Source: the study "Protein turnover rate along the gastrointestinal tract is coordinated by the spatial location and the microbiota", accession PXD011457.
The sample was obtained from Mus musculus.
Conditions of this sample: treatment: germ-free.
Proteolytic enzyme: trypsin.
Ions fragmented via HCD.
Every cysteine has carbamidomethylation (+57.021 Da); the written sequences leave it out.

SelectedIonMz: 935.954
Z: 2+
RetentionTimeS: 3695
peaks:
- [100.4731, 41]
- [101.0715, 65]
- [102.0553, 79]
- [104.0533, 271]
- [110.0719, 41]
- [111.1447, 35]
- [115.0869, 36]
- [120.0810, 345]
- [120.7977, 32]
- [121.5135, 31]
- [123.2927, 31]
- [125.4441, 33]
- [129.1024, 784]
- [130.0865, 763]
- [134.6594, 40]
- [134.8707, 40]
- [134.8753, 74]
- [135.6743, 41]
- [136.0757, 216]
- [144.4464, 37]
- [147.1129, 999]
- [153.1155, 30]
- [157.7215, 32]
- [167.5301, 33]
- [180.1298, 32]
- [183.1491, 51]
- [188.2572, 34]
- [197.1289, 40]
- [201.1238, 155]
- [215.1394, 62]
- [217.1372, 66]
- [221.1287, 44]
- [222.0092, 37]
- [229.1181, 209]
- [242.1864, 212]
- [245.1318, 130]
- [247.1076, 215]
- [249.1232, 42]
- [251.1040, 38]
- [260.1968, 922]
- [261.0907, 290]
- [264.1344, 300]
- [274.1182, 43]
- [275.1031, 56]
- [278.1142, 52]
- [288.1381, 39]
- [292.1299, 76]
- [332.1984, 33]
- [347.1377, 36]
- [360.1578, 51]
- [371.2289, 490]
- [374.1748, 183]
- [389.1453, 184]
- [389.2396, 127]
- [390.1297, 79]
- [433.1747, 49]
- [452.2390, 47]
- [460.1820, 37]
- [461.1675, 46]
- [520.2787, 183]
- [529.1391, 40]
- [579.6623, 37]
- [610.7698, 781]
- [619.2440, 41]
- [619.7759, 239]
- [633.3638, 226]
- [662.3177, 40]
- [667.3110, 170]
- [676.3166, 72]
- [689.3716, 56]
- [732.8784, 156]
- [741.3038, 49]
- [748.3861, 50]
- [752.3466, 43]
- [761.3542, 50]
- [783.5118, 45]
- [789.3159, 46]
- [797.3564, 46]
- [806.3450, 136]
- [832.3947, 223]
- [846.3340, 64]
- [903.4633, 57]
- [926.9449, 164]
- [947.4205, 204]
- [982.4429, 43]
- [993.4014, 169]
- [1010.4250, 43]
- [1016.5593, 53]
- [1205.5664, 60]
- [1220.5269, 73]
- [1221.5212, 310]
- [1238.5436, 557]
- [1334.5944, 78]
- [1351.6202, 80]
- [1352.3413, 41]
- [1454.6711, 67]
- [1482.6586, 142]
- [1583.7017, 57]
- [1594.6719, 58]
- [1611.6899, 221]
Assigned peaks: 147.1129 is y1 | 260.1968 is y2 | 129.1024 is y1-H2O | 610.7698 is b11-H2O²⁺ | 130.0865 is y1-NH3 | 1238.5436 is b11 | 371.2289 is y3-H2O | 120.0810 is immonium F | 1221.5212 is b11-NH3 | 264.1344 is a2 | 261.0907 is internal ME | 104.0533 is immonium M | 619.7759 is b11²⁺ | 633.3638 is y5 | 136.0757 is immonium Y | 242.1864 is y2-H2O | 229.1181 is internal ID | 389.1453 is b3-H2O | 520.2787 is y4 | 374.1748 is internal LME | 667.3110 is b12-H2O²⁺ | 993.4014 is b9-NH3 | 926.9449 is precursor-H2O²⁺ | 732.8784 is y13²⁺ | 201.1238 is internal ID-CO | 1482.6586 is b13 | 806.3450 is b7 | 245.1318 is internal LM | 389.2396 is y3 | 1351.6202 is b12 | 390.1297 is b3-NH3 | 102.0553 is immonium E | 1334.5944 is b12-NH3 | 292.1299 is b2 | 1220.5269 is b11-H2O | 676.3166 is b12²⁺ | 1454.6711 is a13 | 217.1372 is internal LM-CO | 101.0715 is a1 | 846.3340 is b8-NH3 | 1594.6719 is b14-NH3 | 275.1031 is b2-NH3 | 360.1578 is internal DLM | 748.3861 is y6 | 461.1675 is b4-NH3 | 789.3159 is b7-NH3 | 797.3564 is b14-H2O²⁺ | 982.4429 is a9 | 274.1182 is b2-H2O | 1010.4250 is b9 | 460.1820 is b4-H2O
Peptide candidates:
1. QYDAGRDGFIDLMELK (near certain)
Monoisotopic mass: 1869.8931 Da | Share of listed intensity explained: 80% | Cleavages seen: 10 of 15 | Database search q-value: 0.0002 | Protein match: EF-hand domain-containing protein D2 (Efhd2, Q9D8Y0) | Location: 103-118 | Organism: Mus musculus | Neutral mass: 1869.893 Da | Order not fixed by the main ion series: Q1-Y2, A4-D7, G8-F9